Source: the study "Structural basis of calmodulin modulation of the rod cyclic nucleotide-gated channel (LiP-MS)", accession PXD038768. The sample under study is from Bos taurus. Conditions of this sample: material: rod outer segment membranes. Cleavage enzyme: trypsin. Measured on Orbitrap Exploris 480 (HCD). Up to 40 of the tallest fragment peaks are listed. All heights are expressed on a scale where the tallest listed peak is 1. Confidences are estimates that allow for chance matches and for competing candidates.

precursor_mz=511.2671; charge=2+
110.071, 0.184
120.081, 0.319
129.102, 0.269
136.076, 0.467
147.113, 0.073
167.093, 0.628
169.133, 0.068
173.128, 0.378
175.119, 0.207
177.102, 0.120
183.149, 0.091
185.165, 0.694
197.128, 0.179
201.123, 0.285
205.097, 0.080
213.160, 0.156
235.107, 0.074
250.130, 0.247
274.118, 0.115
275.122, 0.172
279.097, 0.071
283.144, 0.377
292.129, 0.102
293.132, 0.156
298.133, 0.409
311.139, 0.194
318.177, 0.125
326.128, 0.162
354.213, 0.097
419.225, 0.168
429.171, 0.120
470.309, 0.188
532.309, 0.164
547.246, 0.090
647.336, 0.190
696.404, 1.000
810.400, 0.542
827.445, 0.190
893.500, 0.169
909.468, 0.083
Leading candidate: H[+57.0215]MPEVPVR 0.65 or [+57.0215]-HMPEVPVR 0.25
Positional isomers that this scan does not fully resolve.
Neutral mass: 1020.520 Da
Fragment matches (best match):
110.071, 0.184 "imm H"
120.081, 0.319 "unknown"
129.102, 0.269 "unknown"
136.076, 0.467 "unknown"
147.113, 0.073 "unknown"
167.093, 0.628 "a1"
169.133, 0.068 "unknown"
173.128, 0.378 "unknown"
175.119, 0.207 "y1"
177.102, 0.120 "unknown"
183.149, 0.091 "unknown"
185.165, 0.694 "unknown"
197.128, 0.179 "unknown"
201.123, 0.285 "unknown"
205.097, 0.080 "unknown"
213.160, 0.156 "unknown"
235.107, 0.074 "unknown"
250.130, 0.247 "unknown"
274.118, 0.115 "unknown"
275.122, 0.172 "unknown"
279.097, 0.071 "unknown"
283.144, 0.377 "unknown"
292.129, 0.102 "unknown"
293.132, 0.156 "unknown"
298.133, 0.409 "a2"
311.139, 0.194 "unknown"
318.177, 0.125 "unknown"
326.128, 0.162 "b2"
354.213, 0.097 "y3-NH3"
419.225, 0.168 "unknown"
429.171, 0.120 "unknown"
470.309, 0.188 "y4"
532.309, 0.164 "unknown"
547.246, 0.090 "unknown"
647.336, 0.190 "unknown"
696.404, 1.000 "y6"
810.400, 0.542 "unknown"
827.445, 0.190 "y7"
893.500, 0.169 "unknown"
909.468, 0.083 "unknown"